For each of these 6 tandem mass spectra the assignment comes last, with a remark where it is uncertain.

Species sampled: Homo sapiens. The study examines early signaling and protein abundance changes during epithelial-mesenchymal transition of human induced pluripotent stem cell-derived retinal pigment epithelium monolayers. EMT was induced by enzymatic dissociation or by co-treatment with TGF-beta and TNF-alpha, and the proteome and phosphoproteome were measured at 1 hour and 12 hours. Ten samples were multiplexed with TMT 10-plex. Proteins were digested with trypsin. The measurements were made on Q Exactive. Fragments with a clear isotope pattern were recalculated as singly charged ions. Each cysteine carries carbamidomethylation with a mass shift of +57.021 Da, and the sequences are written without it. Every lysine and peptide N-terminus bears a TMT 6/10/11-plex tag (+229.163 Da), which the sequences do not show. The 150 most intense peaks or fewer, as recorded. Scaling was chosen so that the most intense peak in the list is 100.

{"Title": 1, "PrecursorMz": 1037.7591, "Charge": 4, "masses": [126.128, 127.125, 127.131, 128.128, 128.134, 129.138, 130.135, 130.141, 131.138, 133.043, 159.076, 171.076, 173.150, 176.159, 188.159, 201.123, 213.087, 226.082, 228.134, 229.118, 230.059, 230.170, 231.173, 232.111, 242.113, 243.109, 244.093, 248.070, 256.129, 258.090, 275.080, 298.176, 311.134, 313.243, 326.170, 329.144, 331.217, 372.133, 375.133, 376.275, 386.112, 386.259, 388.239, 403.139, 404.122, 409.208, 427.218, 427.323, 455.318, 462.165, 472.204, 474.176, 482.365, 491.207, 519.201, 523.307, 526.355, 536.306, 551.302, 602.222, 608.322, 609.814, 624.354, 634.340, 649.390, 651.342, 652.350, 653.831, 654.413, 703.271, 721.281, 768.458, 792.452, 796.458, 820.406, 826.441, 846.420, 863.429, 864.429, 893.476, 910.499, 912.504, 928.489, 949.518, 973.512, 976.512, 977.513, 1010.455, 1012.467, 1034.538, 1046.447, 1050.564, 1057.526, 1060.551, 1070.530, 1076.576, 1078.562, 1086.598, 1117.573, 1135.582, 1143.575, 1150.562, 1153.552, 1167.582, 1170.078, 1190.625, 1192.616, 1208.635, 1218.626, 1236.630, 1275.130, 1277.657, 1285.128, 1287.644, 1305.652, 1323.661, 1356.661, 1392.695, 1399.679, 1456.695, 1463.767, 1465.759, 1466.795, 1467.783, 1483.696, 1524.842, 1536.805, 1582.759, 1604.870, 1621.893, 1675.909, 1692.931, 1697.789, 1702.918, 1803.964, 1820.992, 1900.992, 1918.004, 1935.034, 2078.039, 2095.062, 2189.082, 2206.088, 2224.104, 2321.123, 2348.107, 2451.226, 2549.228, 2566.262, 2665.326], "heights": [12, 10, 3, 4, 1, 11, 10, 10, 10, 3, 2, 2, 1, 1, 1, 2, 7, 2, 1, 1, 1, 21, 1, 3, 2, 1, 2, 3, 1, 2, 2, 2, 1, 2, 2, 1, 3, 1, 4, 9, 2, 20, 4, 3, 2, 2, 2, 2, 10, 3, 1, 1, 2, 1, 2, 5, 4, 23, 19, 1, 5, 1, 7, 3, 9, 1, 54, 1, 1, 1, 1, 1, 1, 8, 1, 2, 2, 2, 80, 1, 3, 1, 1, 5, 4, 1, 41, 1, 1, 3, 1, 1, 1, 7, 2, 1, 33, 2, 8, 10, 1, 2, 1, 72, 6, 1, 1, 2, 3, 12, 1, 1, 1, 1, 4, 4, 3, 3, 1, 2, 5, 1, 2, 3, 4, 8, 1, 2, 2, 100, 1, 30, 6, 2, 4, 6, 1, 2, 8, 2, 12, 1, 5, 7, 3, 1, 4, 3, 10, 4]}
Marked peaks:
m/z 376.275: y1 +K
m/z 536.306: y2 +C
m/z 649.390: y3 +I
m/z 796.458: y4 +F
m/z 910.499: y5 +N
m/z 1070.530: y6 +C
m/z 1167.582: y7 +P
m/z 1524.842: y8 +K
m/z 1621.893: y9 +P
m/z 1692.931: y10 +A
m/z 1820.992: y11 +Q
m/z 1935.034: y12 +N
m/z 2095.062: y13 +C
m/z 2224.104: y14 +E
m/z 2451.226: y16 +LN
m/z 2566.262: y17 +D
m/z 2665.326: y18 +V
m/z 1456.695: y20++ +SC
m/z 331.217: b1 +T
m/z 388.239: b2 +G
m/z 551.302: b3 +Y
m/z 652.350: b4 +T
m/z 864.429: b6 +PD
m/z 977.513: b7 +I
m/z 1078.562: b8 +T
m/z 1135.582: b9 +G
m/z 1236.630: b10 +T
m/z 1323.661: b11 +S
m/z 1483.696: b12 +C
m/z 1582.759: b13 +V
m/z 1697.789: b14 +D
m/z 893.476: y5-NH3
m/z 1150.562: y7-NH3
m/z 1604.870: y9-NH3
m/z 1675.909: y10-NH3
m/z 1803.964: y11-NH3
m/z 1918.004: y12-NH3
m/z 2078.039: y13-NH3
m/z 2206.088: y14-H2O
m/z 2321.123: y15-NH3
m/z 2549.228: y17-NH3
m/z 1275.130: y17-NH3++
m/z 634.340: b4-H2O
m/z 846.420: b6-H2O
m/z 1060.551: b8-H2O
m/z 1117.573: b9-H2O
m/z 1218.626: b10-H2O
m/z 1305.652: b11-H2O
m/z 523.307: a3
m/z 624.354: a4
m/z 949.518: a7
m/z 1050.564: a8
m/z 1208.635: a10
m/z 159.076: internal TG
m/z 201.123: internal DI-CO
m/z 213.087: internal PD
m/z 226.082: internal NE-H2O
m/z 228.134: internal LN
m/z 229.118: internal DI
m/z 230.059: internal SC-H2O
m/z 243.109: internal NQ
m/z 244.093: internal NE
m/z 248.070: internal SC
m/z 258.090: internal PC
m/z 275.080: internal CN
m/z 326.170: internal PDI
m/z 372.133: internal PCN
m/z 375.133: internal CVD
m/z 386.112: internal NEC-H2O
m/z 403.139: internal CNQ
m/z 404.122: internal NEC
m/z 427.218: internal TPDI
m/z 427.323: internal PK-CO
m/z 455.318: internal PK
m/z 462.165: internal SCVD
m/z 472.204: internal DLNE
m/z 474.176: internal CNQA
m/z 519.201: internal PCNF
m/z 526.355: internal APK
m/z 654.413: internal QAPK
m/z 826.441: internal PKPCN
m/z 973.512: internal PKPCNF
m/z 133.043: immonium C(cam)
m/z 230.170: whole tag
m/z 126.128: reporter
m/z 127.125: reporter
m/z 127.131: reporter
m/z 128.128: reporter
m/z 128.134: reporter
m/z 129.138: reporter
m/z 130.135: reporter
m/z 130.141: reporter
m/z 131.138: reporter
m/z 231.173: whole tag isotope
Ranking:
1. TGYTPDITGTSCVDLNECNQAPKPCNFICK | 99%
Monoisotopic mass: 4147.0091 Da; Error: -0.4 ppm; Intensity explained: 88%; Cleavages seen: 27 of 29; From protein: Fibrillin-1 (FBN1, P35555); Protein positions: 2431-2460; Protein's organism: Homo sapiens; Neutral mass: 4147.007 Da; Order taken from the database: P5-D6, L15-N16

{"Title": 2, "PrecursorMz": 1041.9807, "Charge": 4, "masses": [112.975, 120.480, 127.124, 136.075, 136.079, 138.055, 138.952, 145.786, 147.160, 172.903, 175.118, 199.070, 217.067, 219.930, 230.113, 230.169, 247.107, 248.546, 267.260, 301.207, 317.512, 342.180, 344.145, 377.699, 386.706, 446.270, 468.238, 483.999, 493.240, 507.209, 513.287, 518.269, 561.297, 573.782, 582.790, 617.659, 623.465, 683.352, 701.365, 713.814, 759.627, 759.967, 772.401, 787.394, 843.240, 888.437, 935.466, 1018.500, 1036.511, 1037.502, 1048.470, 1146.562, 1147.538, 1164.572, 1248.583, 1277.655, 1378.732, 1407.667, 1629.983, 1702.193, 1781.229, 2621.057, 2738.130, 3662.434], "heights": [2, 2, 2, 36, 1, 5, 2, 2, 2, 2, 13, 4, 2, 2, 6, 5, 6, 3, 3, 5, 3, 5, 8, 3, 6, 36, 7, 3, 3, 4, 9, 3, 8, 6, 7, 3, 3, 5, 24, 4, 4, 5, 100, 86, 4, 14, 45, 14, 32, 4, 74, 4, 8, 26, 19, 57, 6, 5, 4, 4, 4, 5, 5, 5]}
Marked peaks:
m/z 175.118: y1 +R
m/z 446.270: y4 +SAL
m/z 561.297: y5 +D
m/z 787.394: y7 +PE
m/z 888.437: y8 +T
m/z 1048.470: y9 +C
m/z 1147.538: y10 +V
m/z 1248.583: y11 +T
m/z 301.207: b1 +A
m/z 513.287: b3 +PD
m/z 701.365: b5 +ST
m/z 772.401: b6 +A
m/z 935.466: b7 +Y
m/z 1036.511: b8 +T
m/z 1164.572: b9 +Q
m/z 1277.655: b10 +L
m/z 683.352: b5-H2O
m/z 1018.500: b8-H2O
m/z 1146.562: b9-H2O
m/z 230.113: internal TQ
m/z 344.145: internal LDD
m/z 507.209: internal YLDD
m/z 136.075: immonium Y
m/z 230.169: whole tag
m/z 127.124: reporter
Ranking:
1. APDSTAYTQLVYLDDVEQSGSECGTTVCTPEDSALR | 90%
Monoisotopic mass: 4163.8990 Da; Error: -1.3 ppm; Intensity explained: 81%; Cleavages seen: 16 of 35; From protein: Protein FAM171A1 (FAM171A1, Q5VUB5); Protein positions: 779-814; Protein's organism: Homo sapiens; Neutral mass: 4163.894 Da; Order taken from the database: P2-D3, S4-T5, V11-T25, P30-E31, S33-L35

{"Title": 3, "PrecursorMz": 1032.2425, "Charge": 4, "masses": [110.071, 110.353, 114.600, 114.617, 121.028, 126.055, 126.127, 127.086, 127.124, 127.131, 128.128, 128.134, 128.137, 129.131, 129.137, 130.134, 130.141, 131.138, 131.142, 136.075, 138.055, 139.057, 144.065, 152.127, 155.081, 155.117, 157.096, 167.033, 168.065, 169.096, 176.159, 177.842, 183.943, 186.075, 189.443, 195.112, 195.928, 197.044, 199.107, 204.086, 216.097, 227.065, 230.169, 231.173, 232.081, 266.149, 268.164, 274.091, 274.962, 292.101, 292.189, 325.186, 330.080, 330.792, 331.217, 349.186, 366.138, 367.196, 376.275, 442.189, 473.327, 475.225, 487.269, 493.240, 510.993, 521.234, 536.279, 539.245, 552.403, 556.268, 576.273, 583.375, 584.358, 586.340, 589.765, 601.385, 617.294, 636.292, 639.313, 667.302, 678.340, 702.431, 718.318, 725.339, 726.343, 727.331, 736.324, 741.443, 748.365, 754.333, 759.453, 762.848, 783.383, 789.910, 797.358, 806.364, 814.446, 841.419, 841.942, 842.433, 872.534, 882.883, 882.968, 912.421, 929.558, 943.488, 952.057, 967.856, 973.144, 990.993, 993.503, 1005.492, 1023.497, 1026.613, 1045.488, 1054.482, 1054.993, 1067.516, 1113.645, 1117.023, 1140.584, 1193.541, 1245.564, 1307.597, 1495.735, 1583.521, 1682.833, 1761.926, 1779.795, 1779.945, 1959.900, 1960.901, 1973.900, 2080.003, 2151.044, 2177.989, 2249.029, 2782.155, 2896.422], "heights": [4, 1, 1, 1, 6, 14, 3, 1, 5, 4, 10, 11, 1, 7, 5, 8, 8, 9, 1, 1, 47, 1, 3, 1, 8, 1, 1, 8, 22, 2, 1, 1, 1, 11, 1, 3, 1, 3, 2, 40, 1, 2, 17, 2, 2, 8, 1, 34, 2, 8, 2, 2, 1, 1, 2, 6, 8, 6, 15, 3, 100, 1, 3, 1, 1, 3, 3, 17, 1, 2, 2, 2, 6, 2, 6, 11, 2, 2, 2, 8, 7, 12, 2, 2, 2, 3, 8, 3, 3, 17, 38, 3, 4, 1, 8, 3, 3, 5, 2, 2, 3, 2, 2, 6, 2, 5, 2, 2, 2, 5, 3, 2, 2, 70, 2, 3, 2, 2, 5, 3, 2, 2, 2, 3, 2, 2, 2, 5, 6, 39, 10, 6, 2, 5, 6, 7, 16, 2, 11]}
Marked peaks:
m/z 376.275: y1 +K
m/z 473.327: y2 +P
m/z 601.385: y3 +Q
m/z 702.431: y4 +T
m/z 759.453: y5 +G
m/z 872.534: y6 +L
m/z 929.558: y7 +G
m/z 1026.613: y8 +P
m/z 1113.645: y9 +S
m/z 841.942: y15++
m/z 1779.945: y16 +P
m/z 331.217: b1 +T
m/z 783.383: b5
m/z 912.421: b6 +E
m/z 589.765: b8++ +EH
m/z 727.331: b10++ +FQ
m/z 762.848: b11++ +A
m/z 806.364: b12++ +S
m/z 583.375: y3-H2O
m/z 584.358: y3-NH3
m/z 741.443: y5-H2O
m/z 1761.926: y16-H2O
m/z 487.269: b3-H3PO4
m/z 586.340: b4-H3PO4
m/z 814.446: b6-H3PO4
m/z 943.488: b7-H3PO4
m/z 678.340: b10-H3PO4++
m/z 718.318: b10-H2O++
m/z 754.333: b11-NH3++
m/z 797.358: b12-H2O++
m/z 1779.795: b14-H3PO4
m/z 2177.989: b18-H3PO4
m/z 2249.029: b19-H3PO4
m/z 127.086: internal PG-CO
m/z 155.081: internal PG
m/z 169.096: internal AP
m/z 195.112: internal PP
m/z 199.107: internal PT
m/z 216.097: internal QS
m/z 266.149: internal APP
m/z 268.164: internal PGL
m/z 325.186: internal PGLG
m/z 367.196: internal PPAT
m/z 442.189: internal PATGD
m/z 539.245: internal PPATGD
m/z 110.071: immonium H
m/z 230.169: whole tag
m/z 126.127: reporter
m/z 127.124: reporter
m/z 127.131: reporter
m/z 128.128: reporter
m/z 128.134: reporter
m/z 128.137: reporter
m/z 129.131: reporter
m/z 129.137: reporter
m/z 130.134: reporter
m/z 130.141: reporter
m/z 131.138: reporter
m/z 131.142: reporter
m/z 231.173: whole tag isotope
Ranking:
1. TS[Phospho]SVVEEHFQASVS[Phospho]PTEAAPPATGDQSPGLGTQPK | 35%
2. TSS[Phospho]VVEEHFQASVS[Phospho]PTEAAPPATGDQSPGLGTQPK | 25%
3. TS[Phospho]SVVEEHFQAS[Phospho]VSPTEAAPPATGDQSPGLGTQPK | 20%
4. TSS[Phospho]VVEEHFQAS[Phospho]VSPTEAAPPATGDQSPGLGTQPK | 15%
The fragments leave the site open.
From protein: Zinc finger ZZ-type and EF-hand domain-containing protein 1 (ZZEF1, O43149); Protein positions: 1462-1496; Protein's organism: Homo sapiens; Neutral mass: 4124.941 Da

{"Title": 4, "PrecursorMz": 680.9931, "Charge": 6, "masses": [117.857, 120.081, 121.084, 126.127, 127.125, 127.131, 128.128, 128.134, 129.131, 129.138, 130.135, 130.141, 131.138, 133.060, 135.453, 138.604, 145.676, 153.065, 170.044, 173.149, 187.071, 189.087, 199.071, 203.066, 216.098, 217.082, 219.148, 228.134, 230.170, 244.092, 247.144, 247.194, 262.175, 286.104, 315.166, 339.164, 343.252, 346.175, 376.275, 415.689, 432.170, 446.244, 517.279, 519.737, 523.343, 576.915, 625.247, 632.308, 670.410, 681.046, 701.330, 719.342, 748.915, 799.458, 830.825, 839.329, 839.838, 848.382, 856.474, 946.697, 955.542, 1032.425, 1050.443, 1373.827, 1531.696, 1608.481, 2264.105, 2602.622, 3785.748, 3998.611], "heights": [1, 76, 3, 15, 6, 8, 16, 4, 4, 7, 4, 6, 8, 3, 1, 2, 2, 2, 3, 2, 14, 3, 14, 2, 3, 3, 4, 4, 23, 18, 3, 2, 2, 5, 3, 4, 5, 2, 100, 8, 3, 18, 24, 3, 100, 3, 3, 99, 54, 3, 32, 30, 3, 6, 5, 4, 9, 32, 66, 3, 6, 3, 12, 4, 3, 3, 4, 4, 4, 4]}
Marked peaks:
m/z 376.275: y1 +K
m/z 523.343: y2 +F
m/z 262.175: y2++
m/z 670.410: y3 +F
m/z 799.458: y4 +E
m/z 856.474: y5 +G
m/z 955.542: y6 +V
m/z 446.244: b2 +TD
m/z 517.279: b3 +A
m/z 632.308: b4 +D
m/z 719.342: b5 +S
m/z 848.382: b6 +E
m/z 1050.443: b8 +SD
m/z 701.330: b5-H2O
m/z 1032.425: b8-H2O
m/z 187.071: internal DA
m/z 189.087: internal ST
m/z 199.071: internal SE-H2O
m/z 203.066: internal DS
m/z 216.098: internal NT
m/z 217.082: internal SE
m/z 219.148: internal FV-CO
m/z 228.134: internal VQ
m/z 244.092: internal DQ
m/z 247.144: internal FV
m/z 432.170: internal STDQ
m/z 120.081: immonium F
m/z 230.170: whole tag
m/z 126.127: reporter
m/z 127.125: reporter
m/z 127.131: reporter
m/z 128.128: reporter
m/z 128.134: reporter
m/z 129.131: reporter
m/z 129.138: reporter
m/z 130.135: reporter
m/z 130.141: reporter
m/z 131.138: reporter
m/z 121.084: immonium F isotope
Ranking:
1. TDADSESDNSDNNTIFVQGLGEGVSTDQVGEFFK | 90%
Monoisotopic mass: 4079.9126 Da; Error: +0.6 ppm; Intensity explained: 89%; Cleavages seen: 12 of 33; From protein: TATA-binding protein-associated factor 2N (TAF15, Q92804); Protein positions: 222-255; Protein's organism: Homo sapiens; Neutral mass: 4079.915 Da; Order taken from the database: T1-D2, S7-D8, N9-Q28

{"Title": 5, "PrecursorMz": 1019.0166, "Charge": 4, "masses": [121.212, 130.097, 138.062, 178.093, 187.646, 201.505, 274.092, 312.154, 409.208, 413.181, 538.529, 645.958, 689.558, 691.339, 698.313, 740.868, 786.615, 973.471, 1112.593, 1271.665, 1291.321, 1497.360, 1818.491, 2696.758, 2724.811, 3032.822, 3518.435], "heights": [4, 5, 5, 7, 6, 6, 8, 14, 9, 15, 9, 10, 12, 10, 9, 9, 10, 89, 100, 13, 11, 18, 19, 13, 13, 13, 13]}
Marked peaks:
m/z 1112.593: y10
m/z 973.471: b6
m/z 691.339: b10++
m/z 740.868: b11++ +V
m/z 312.154: internal PVD
m/z 409.208: internal PPVD
m/z 413.181: internal WEP
m/z 698.313: internal PWEVEG
Ranking:
1. FHSGWEPPVDVLQEAPWEVEGLASAPIEEVSPVSR | 60%
Neutral mass: 4072.037 Da

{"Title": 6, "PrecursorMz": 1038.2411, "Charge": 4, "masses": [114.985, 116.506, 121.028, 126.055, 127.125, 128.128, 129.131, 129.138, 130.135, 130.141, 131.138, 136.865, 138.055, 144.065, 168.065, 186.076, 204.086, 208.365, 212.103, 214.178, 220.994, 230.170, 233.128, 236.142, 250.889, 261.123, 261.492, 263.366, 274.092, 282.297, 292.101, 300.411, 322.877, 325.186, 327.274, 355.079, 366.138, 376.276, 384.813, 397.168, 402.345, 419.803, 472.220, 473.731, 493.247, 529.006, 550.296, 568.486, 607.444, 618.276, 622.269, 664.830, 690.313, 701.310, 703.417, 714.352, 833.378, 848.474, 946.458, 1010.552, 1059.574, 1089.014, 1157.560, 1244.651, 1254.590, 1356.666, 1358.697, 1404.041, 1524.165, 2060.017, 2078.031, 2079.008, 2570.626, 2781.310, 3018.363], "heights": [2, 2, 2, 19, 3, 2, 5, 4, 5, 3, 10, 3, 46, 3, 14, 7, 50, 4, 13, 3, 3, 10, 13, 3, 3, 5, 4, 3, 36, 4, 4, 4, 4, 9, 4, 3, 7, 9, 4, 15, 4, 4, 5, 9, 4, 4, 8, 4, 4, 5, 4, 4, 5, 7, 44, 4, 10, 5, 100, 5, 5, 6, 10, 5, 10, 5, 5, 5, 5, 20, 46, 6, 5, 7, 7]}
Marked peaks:
m/z 376.276: y1 +K
m/z 703.417: y4 +PTE
m/z 397.168: b1 +S[Phospho]
m/z 833.378: b5
m/z 946.458: b6 +I
m/z 1157.560: b8 +PN
m/z 1254.590: b9 +P
m/z 2078.031: y17-H3PO4
m/z 701.310: b4-H2O
m/z 848.474: b6-H3PO4
m/z 1059.574: b8-H3PO4
m/z 325.186: internal NIP
m/z 472.220: internal PNPY
m/z 550.296: internal PPQNI
m/z 618.276: internal PYLED
m/z 230.170: whole tag
m/z 127.125: reporter
m/z 128.128: reporter
m/z 129.131: reporter
m/z 129.138: reporter
m/z 130.135: reporter
m/z 130.141: reporter
m/z 131.138: reporter
Ranking:
1. S[Phospho]PPQNIPNPYLEDTVPINVCGGHSQQQS[Phospho]PTEK | 85%
Monoisotopic mass: 4148.9321 Da; Error: +0.8 ppm; Intensity explained: 45%; Cleavages seen: 7 of 31; From protein: Junctional cadherin 5-associated protein (JCAD, Q9P266); Protein positions: 348-379; Protein's organism: Homo sapiens; Neutral mass: 4148.935 Da; Order taken from the database: P2-N5, P7-N8, Y10-S28, P29-E31